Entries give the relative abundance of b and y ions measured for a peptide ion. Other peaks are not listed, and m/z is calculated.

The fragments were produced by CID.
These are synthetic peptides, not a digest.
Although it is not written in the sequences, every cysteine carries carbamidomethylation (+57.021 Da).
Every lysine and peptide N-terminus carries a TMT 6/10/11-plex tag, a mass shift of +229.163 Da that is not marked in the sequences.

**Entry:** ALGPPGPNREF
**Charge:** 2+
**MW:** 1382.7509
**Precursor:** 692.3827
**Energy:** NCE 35
#mz	Height	label
301.207	5698	b(1)
408.704	400	y(7)++
414.291	6401	b(2)
451.230	400	y(3)
457.230	800	y(8)++
471.313	8999	b(3)
542.283	300	y(10)++
545.322	3899	b(9)++
565.273	300	y(4)
568.366	1700	b(4)
609.843	10000	b(10)++
662.326	1899	y(5)
665.418	4399	b(5)
719.347	1000	y(6)
722.440	3401	b(6)
816.400	2000	y(7)
819.493	300	b(7)
913.453	7300	y(8)
933.536	1100	b(8)
970.474	7300	y(9)
1083.558	4800	y(10)
1089.637	100	b(9)

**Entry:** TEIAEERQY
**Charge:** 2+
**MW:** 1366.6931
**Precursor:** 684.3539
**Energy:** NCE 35
#mz	Height	label
310.140	200	y(2)
331.218	700	b(1)
460.260	2900	b(2)
466.241	2900	y(3)
529.788	5801	b(7)++
573.345	2300	b(3)
593.817	2600	b(8)++
595.283	8901	y(4)
644.382	2700	b(4)
724.326	500	y(5)
773.424	10000	b(5)
795.363	1899	y(6)
902.467	3701	b(6)
908.447	2600	y(7)
1037.490	1400	y(8)
1058.568	300	b(7)

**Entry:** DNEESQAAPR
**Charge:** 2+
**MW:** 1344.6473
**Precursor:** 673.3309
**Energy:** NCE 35
#mz	Height	label
272.172	1801	y(2)
343.209	900	y(3)
345.197	4900	b(1)
414.246	1500	y(4)
459.240	2300	b(2)
542.305	900	y(5)
588.283	6299	b(3)
629.337	9102	y(6)
717.325	8999	b(4)
758.379	5601	y(7)
804.357	1700	b(5)
887.422	2000	y(8)
932.416	3401	b(6)
1001.465	7402	y(9)
1003.453	6401	b(7)
1074.490	10000	b(8)
1171.543	1400	b(9)

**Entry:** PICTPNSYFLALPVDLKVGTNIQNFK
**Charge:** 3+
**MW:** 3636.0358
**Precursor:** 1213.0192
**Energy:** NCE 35
#mz	Height	label
376.276	1177	y(1)
439.768	588	y(5)++
440.307	588	b(2)
523.344	294	y(2)
547.314	294	y(7)++
600.338	1765	b(3)
637.387	883	y(3)
701.385	2354	b(4)
765.446	1177	y(4)
803.988	1177	y(10)++
860.530	10000	y(11)++
878.530	1765	y(5)
912.481	883	b(6)
967.577	883	y(13)++
992.573	1471	y(6)
999.513	1471	b(7)
1016.104	7354	y(14)++
1072.646	2942	y(15)++
1093.620	3235	y(7)
1108.164	1765	y(16)++
1150.642	7061	y(8)
1162.576	5884	b(8)
1164.706	4119	y(17)++
1194.674	8237	b(17)++
1238.241	1177	y(18)++
1244.208	3235	b(18)++
1249.710	2942	y(9)
1272.719	1471	b(19)++
1309.645	2059	b(9)
1319.772	883	y(19)++
1323.242	1177	b(20)++
1363.288	294	y(20)++
1380.264	1177	b(21)++
1422.729	2354	b(10)
1436.806	1471	b(22)++
1468.836	3235	y(22)++
1493.766	3235	b(11)
1500.835	1765	b(23)++
1519.360	294	y(23)++
1557.857	1765	b(24)++
1599.375	3530	y(24)++
1606.850	6470	b(12)
1631.391	2059	b(25)++
1655.917	588	y(25)++
1720.052	1765	y(11)
1802.971	588	b(14)
1835.079	883	y(12)
1917.998	3235	b(15)
1934.147	294	y(13)

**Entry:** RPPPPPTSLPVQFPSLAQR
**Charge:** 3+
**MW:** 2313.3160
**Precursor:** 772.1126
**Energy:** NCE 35
#mz	Height	label
303.178	100	y(2)
336.195	300	y(6)++
339.218	400	b(4)++
374.215	300	y(3)
386.271	1200	b(1)
387.745	1500	b(5)++
409.730	200	y(7)++
436.271	500	b(6)++
473.759	600	y(8)++
486.795	1100	b(7)++
530.311	4700	b(8)++
571.819	4700	y(10)++
574.331	1000	y(5)
580.377	200	b(3)
586.853	9399	b(9)++
628.362	1000	y(11)++
635.379	1500	b(10)++
671.383	7598	y(6)
677.430	600	b(4)
684.914	4199	b(11)++
722.401	900	y(13)++
748.943	3701	b(12)++
818.452	3999	y(7)
819.454	2300	y(15)++
822.477	4500	b(13)++
867.981	900	y(16)++
871.004	300	b(14)++
871.535	600	b(6)
914.520	600	b(15)++
916.507	500	y(17)++
946.510	3401	y(8)
965.033	1801	y(18)++
971.062	2200	b(16)++
972.583	800	b(7)
1006.580	700	b(17)++
1045.579	1200	y(9)
1059.615	800	b(8)
1070.609	1000	b(18)++
1142.632	10000	y(10)
1172.699	4299	b(9)
1255.716	300	y(11)
1342.748	300	y(12)
1368.820	300	b(11)
1496.879	100	b(12)
1540.848	300	y(14)

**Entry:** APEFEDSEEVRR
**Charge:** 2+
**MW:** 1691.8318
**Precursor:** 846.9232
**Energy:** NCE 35
#mz	Height	label
301.207	1200	b(1)
388.206	100	y(6)++
398.260	200	b(2)
430.288	700	y(3)
527.303	1700	b(3)
559.331	1000	y(4)
583.775	200	y(9)++
648.297	200	y(10)++
674.371	300	b(4)
688.374	600	y(5)
696.823	3201	y(11)++
759.867	2300	b(11)++
775.406	7900	y(6)
803.414	3101	b(5)
890.433	1100	y(7)
918.441	10000	b(6)
1005.473	200	b(7)
1019.475	600	y(8)
1134.515	1300	b(8)
1166.544	1000	y(9)
1263.558	1400	b(9)
1362.626	400	b(10)
1392.639	900	y(11)
1518.727	4500	b(11)